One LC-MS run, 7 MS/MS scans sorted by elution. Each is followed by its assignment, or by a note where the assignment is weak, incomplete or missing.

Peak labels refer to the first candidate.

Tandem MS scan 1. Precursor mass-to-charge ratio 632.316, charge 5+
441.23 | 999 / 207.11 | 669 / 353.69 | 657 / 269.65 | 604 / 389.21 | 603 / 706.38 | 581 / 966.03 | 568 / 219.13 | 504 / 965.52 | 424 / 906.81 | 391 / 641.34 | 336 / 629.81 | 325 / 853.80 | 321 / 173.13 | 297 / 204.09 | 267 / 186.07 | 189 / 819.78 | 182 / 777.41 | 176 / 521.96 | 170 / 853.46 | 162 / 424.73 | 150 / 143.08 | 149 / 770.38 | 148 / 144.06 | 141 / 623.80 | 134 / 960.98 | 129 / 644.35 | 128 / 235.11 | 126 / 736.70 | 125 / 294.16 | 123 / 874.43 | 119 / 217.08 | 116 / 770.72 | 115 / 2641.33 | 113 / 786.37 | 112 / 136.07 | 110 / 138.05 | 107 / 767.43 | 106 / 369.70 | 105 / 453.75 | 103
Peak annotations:
219.13	y2
960.98	y19^2
736.70	y22^3
770.38	y23^3
294.16	b2
441.23	b3
269.65	b4^2
706.38	b6
353.69	b6^2
777.41	b7
389.21	b7^2
424.73	b8^2
143.08	AA internal
217.08	TD internal
Shortlist:
1) RHFPPAAATDTAADAHDPARPGAKVSESLSL at M+1 (0.90)

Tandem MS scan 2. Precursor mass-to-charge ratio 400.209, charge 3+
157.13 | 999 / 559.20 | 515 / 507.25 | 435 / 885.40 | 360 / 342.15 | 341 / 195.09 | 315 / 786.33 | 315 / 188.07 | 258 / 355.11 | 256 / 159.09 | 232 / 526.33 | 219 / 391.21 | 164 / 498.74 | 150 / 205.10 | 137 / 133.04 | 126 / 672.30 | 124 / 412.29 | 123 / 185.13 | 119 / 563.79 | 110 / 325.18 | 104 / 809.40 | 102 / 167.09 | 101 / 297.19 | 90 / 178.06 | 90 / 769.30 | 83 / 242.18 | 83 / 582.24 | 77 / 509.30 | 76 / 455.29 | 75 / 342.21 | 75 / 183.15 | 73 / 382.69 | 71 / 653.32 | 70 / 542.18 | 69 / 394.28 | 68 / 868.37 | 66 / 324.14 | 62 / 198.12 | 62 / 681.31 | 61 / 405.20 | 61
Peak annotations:
205.10	y1
342.15	y2
559.20	y4
786.33	y6
885.40	y7
507.25	y8^2
563.79	y9^2
185.13	b2
412.29	b4
526.33	b5
324.14	y2-H2O
769.30	y6-NH3
868.37	y7-NH3
498.74	y8-NH3^2
394.28	b4-H2O
509.30	b5-NH3
157.13	a2
167.09	GH-CO internal
195.09	GH internal
242.18	IK internal
342.21	KVN internal
355.11	C(+57.02)GH internal
455.29	IKVN internal
133.04	C(cam) immonium
159.09	W immonium
Shortlist:
1) AIKVNLC(+57.02)GHW at M+1 (0.99)

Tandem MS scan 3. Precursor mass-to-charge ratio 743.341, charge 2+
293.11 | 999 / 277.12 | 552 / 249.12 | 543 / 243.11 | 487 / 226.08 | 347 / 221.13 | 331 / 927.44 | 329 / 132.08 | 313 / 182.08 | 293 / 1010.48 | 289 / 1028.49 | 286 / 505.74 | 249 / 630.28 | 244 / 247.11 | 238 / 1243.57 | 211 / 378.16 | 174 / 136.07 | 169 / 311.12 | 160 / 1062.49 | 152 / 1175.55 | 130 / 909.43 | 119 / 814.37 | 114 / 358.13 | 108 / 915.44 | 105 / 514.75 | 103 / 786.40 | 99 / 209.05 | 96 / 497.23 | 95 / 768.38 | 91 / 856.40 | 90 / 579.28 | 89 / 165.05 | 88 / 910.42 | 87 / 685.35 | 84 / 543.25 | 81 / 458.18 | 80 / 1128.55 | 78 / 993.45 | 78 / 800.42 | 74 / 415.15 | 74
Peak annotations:
182.08	y1
311.12	y2
458.18	y3
856.40	y7
1128.55	y10
1243.57	y11
243.11	b2
358.13	b3
415.15	b4
543.25	b5
630.28	b6
814.37	b8
927.44	b9
1028.49	b10
514.75	b10^2
1175.55	b11
293.11	y2-H2O
226.08	b2-NH3
909.43	b9-H2O
910.42	b9-NH3
1010.48	b10-H2O
505.74	b10-H2O^2
579.28	b11-H2O^2
221.13	TF-CO internal
249.12	TF internal
277.12	FE internal
378.16	TFE internal
136.07	Y immonium
Shortlist:
1) NQN(+0.98)GKSPSITFEY (0.99)

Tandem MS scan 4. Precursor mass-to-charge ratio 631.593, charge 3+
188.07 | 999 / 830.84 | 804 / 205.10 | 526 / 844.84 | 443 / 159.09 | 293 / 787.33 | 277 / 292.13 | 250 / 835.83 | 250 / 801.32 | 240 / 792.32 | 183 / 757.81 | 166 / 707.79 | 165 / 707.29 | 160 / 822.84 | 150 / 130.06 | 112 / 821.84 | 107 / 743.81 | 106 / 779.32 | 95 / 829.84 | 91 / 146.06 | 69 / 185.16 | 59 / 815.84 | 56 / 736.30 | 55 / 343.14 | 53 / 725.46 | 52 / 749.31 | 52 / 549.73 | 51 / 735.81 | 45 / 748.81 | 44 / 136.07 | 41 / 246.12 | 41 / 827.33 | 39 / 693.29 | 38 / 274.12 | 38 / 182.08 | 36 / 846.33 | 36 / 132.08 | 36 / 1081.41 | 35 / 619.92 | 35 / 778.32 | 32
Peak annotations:
205.10	y1
292.13	y2
549.73	b9^2
707.29	b11^2
757.81	b12^2
801.32	b13^2
844.84	b14^2
274.12	y2-H2O
1081.41	b9-NH3
748.81	b12-H2O^2
792.32	b13-H2O^2
835.83	b14-H2O^2
159.09	W immonium
707.79	b11^2 13C
749.31	b12-H2O^2 13C
Shortlist:
1) C(+39.99)AGREC(+57.02)QPRWETSSW (0.35)

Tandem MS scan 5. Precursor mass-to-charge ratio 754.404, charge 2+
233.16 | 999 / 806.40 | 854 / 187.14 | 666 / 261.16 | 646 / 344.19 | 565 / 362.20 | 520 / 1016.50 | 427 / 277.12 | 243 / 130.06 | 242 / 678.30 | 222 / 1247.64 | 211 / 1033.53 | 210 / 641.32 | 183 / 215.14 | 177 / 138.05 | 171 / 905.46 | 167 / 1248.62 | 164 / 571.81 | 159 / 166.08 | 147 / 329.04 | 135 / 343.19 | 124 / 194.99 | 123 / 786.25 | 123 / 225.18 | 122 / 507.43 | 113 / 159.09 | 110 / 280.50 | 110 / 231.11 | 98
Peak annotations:
166.08	y1
678.30	y6
806.40	y7
905.46	y8
1033.53	y9
1247.64	y11
261.16	b2
362.20	b3
277.12	y2-H2O
1016.50	y9-NH3
344.19	b3-H2O
233.16	a2
187.14	LT-CO internal
215.14	LT internal
343.19	TIQ internal
Shortlist:
1) FLTIQVKGPTQEF (0.99)

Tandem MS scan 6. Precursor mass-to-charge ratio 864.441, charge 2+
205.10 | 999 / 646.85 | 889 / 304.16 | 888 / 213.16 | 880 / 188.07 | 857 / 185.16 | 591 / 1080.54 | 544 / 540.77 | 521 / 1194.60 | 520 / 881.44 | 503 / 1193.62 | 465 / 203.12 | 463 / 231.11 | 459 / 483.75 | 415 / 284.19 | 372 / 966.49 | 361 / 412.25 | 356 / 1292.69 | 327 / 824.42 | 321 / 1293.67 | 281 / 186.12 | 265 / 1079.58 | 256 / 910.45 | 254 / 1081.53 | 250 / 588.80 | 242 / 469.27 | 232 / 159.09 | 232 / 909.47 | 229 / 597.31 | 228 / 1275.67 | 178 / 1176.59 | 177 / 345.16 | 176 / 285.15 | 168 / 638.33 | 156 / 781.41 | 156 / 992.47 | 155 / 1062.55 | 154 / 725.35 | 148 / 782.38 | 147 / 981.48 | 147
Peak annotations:
205.10	y1
304.16	y2
213.16	b2
284.19	b3
412.25	b4
469.27	b5
781.41	b8
909.47	b9
966.49	b10
1079.58	b11
1193.62	b12
1292.69	b13
1062.55	b11-NH3
1176.59	b12-NH3
1275.67	b13-NH3
185.16	a2
203.12	VM-CO internal
231.11	VM internal
285.15	GLN internal
345.16	NVM internal
159.09	W immonium
Shortlist:
1) IVAQGPTNQGLNVMVW at M+1 (0.90)

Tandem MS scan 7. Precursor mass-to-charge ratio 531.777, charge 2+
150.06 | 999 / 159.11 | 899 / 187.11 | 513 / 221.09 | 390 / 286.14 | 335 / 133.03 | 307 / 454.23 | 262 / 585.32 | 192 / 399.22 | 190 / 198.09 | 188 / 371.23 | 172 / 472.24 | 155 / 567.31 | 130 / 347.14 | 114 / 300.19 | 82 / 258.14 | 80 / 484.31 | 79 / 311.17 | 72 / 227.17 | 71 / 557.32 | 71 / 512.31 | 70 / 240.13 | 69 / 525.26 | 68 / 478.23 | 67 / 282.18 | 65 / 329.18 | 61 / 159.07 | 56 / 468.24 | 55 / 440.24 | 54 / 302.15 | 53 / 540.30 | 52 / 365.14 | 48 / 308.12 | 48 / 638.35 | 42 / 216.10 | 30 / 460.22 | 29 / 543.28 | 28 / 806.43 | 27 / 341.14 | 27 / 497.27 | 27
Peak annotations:
150.06	y1
221.09	y2
308.12	y3
365.14	y4
478.23	y5
187.11	b2
300.19	b3
472.24	b5
585.32	b6
347.14	y4-H2O
460.22	y5-H2O
282.18	b3-H2O
454.23	b5-H2O
567.31	b6-H2O
159.11	a2
557.32	a6
159.07	SA internal
198.09	GSA-H2O internal
216.10	GSA internal
227.17	IL internal
240.13	LGS-H2O internal
258.14	LGS internal
286.14	LGD internal
329.18	LGSA internal
371.23	ILGS internal
399.22	LGDI internal
Shortlist:
1) SVLGDILGSAM (0.90)

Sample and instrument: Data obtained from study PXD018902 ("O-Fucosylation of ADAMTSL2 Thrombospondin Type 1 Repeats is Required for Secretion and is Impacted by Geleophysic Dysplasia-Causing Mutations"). The specimen is from Mus musculus. Recorded for this sample: strain: HEK293T (expression host); material: purified recombinant ADAMTSL2-Myc-6xHis protein. The peptides come from proteins digested with chymotrypsin. The measurements used Q Exactive as the mass spectrometer and HCD for fragmentation.